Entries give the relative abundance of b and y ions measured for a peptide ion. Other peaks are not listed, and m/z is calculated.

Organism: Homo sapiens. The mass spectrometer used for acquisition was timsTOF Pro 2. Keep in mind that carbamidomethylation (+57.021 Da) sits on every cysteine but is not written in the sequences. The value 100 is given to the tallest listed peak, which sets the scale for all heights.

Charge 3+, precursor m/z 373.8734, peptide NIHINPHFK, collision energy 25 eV
755.420   51% "y6"
642.336   18% "y5"
592.320   73% "b5"
528.293   50% "y4"
446.743   79% "y7²⁺"
264.650   100% "y4²⁺"

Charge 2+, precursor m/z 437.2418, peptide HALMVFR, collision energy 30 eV
736.417   100% "y6"
699.365   4% "b6"
665.380   79% "y5"
552.296   25% "y4"
453.228   33% "b4"
421.256   26% "y3"
322.187   36% "y2"

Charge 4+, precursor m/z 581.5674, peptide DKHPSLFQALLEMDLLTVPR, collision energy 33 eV
1250.689   18% "b11"
1137.605   38% "b10"
1073.566   12% "y9"
1026.545   36% "b18²⁺"
1024.521   58% "b9"
869.945   5% "b15²⁺"
813.403   28% "b14²⁺"
698.456   42% "y6"
650.371   42% "y11²⁺"
625.848   80% "b11²⁺"
585.372   51% "y5"
569.306   92% "b10²⁺"
537.287   30% "y9²⁺"
512.764   76% "b9²⁺"
477.246   53% "b8²⁺"
472.288   100% "y4"
371.240   60% "y3"

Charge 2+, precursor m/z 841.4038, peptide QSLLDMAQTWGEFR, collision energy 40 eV
1466.710   12% "y12"
1353.626   52% "y11"
1240.542   14% "y10"
1174.556   18% "b10"
1125.515   34% "y9"
994.474   43% "y8"
988.477   31% "b9"
923.437   76% "y7"
887.429   5% "b8"
795.378   100% "y6"
759.371   22% "b7"
694.331   85% "y5"
688.333   47% "b6"
557.293   68% "b5"
508.251   93% "y4"
451.230   39% "y3"
442.266   36% "b4"
329.182   38% "b3"
322.187   46% "y2"

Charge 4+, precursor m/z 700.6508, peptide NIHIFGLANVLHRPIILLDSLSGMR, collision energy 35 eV
1314.745   8% "y12"
1219.208   24% "b22²⁺"
1218.201   17% "y22²⁺"
1192.684   49% "b11"
1161.659   23% "y21²⁺"
1119.150   4% "b20²⁺"
1104.608   9% "y10"
1079.600   13% "b10"
1075.633   64% "b19²⁺"
1003.072   16% "y18²⁺"
991.524   19% "y9"
980.531   18% "b9"
967.554   65% "y17²⁺"
961.578   27% "b17²⁺"
910.532   27% "y16²⁺"
905.036   38% "b16²⁺"
878.440   38% "y8"
866.488   30% "b8"
860.998   33% "y15²⁺"
848.494   49% "b15²⁺"
804.456   69% "y14²⁺"
795.451   48% "b7"
765.356   100% "y7"
735.927   54% "y13²⁺"
682.367   55% "b6"
665.375   41% "b12²⁺"
657.876   4% "y12²⁺"
650.329   54% "y6"
625.346   36% "b5"
563.297   27% "y5"
540.303   49% "b10²⁺"
496.266   26% "y9²⁺"
478.277   39% "b4"
450.213   52% "y4"
365.193   24% "b3"
363.181   35% "y3"

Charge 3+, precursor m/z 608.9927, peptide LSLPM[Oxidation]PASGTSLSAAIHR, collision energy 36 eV
1414.711   23% "y14"
1267.675   53% "y13"
1170.623   12% "y12"
1099.585   15% "y11"
1012.553   26% "y10"
955.532   23% "y9"
870.439   13% "b9"
854.484   44% "y8"
812.927   18% "y16²⁺"
767.452   41% "y7"
756.385   3% "y15²⁺"
707.859   8% "y14²⁺"
655.348   34% "b6"
654.368   44% "y6"
634.341   50% "y13²⁺"
585.815   31% "y12²⁺"
567.336   100% "y5"
558.296   30% "b5"
550.296   14% "y11²⁺"
496.299   61% "y4"
478.270   39% "y9²⁺"
425.262   36% "y3"
384.230   40% "y7²⁺"
312.178   42% "y2"

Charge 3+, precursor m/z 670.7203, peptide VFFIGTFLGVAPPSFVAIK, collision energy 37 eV
1085.635   43% "y11"
1028.614   26% "y10"
982.540   26% "b9"
929.545   41% "y9"
882.508   5% "y17²⁺"
858.508   100% "y8"
812.434   22% "b7"
761.456   55% "y7"
665.366   24% "b6"
664.403   44% "y6"
577.371   31% "y5"
564.318   31% "b5"
430.302   39% "y4"
429.758   54% "y8²⁺"
394.213   56% "b3"
381.231   56% "y7²⁺"

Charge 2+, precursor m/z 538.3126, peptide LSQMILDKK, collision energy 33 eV
962.534   40% "y8"
875.502   47% "y7"
747.443   100% "y6"
616.403   48% "y5"
573.307   37% "b5"
503.319   30% "y4"
460.222   48% "b4"
390.235   45% "y3"
329.182   38% "b3"
275.208   41% "y2"

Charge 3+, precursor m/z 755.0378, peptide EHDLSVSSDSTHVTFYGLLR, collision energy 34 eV
1408.722   25% "y12"
1105.615   70% "y9"
1067.532   73% "y19²⁺"
999.002   9% "y18²⁺"
988.455   56% "b18²⁺"
968.556   80% "y8"
941.489   31% "y17²⁺"
884.947   8% "y16²⁺"
869.488   47% "y7"
821.871   66% "b15²⁺"
791.897   98% "y14²⁺"
768.440   24% "y6"
748.337   56% "b14²⁺"
704.865   97% "y12²⁺"
697.813   100% "b13²⁺"
648.279   59% "b12²⁺"
647.351   38% "y11²⁺"
621.372   53% "y5"
495.220   49% "b4"
382.136   73% "b3"
267.109   75% "b2"